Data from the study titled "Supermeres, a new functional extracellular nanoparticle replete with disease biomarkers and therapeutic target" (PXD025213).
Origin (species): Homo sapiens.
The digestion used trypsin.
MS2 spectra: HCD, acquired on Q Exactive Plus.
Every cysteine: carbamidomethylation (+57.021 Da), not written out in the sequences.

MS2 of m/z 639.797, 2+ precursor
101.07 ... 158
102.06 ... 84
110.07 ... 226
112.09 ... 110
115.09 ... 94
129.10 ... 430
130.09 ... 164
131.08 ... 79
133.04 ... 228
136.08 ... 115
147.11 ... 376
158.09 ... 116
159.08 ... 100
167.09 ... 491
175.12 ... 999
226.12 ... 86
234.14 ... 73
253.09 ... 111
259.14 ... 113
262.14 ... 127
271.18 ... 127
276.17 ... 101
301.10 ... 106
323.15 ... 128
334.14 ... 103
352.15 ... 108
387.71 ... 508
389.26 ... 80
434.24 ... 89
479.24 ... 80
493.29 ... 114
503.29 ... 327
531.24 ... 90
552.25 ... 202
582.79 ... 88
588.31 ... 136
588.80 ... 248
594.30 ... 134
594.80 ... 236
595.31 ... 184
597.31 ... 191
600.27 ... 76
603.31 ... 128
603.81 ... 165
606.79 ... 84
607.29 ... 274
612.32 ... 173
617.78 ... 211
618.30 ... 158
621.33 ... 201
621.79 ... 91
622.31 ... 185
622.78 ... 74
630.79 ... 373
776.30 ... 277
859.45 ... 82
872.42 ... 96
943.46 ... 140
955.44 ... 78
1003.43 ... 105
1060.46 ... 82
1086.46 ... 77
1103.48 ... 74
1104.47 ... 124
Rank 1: GTCADRDNLTR
Chance of being right: 0.99
Chemical formula: C48H83N19O20S | Monoisotopic mass: 1277.5782 Da | Share of listed intensity explained: 39% | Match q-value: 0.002 | Protein: Caspase-6 (CASP6, P55212) | Protein positions: 66-76 | Species: Homo sapiens | Precursor neutral mass: 1277.579 Da | Stretches of unproven order: G1-T2, C3-D5, R6-D7, N8-L9
Labelled peaks: 175.12 = y1 | 276.17 = y2 | 503.29 = y4 | 387.71 = y6++ | 159.08 = b2 | 776.30 = b7 | 1003.43 = b9 | 1104.47 = b10 | 158.09 = y1-NH3 | 259.14 = y2-NH3 | 872.42 = y7-NH3 | 943.46 = y8-NH3 | 1103.48 = y9-NH3 | 552.25 = y9-NH3++ | 301.10 = b3-H2O | 1086.46 = b10-H2O | 131.08 = a2 | 630.79 = p-H2O++ | 112.09 = immonium R-NH3 | 133.04 = immonium C(cam)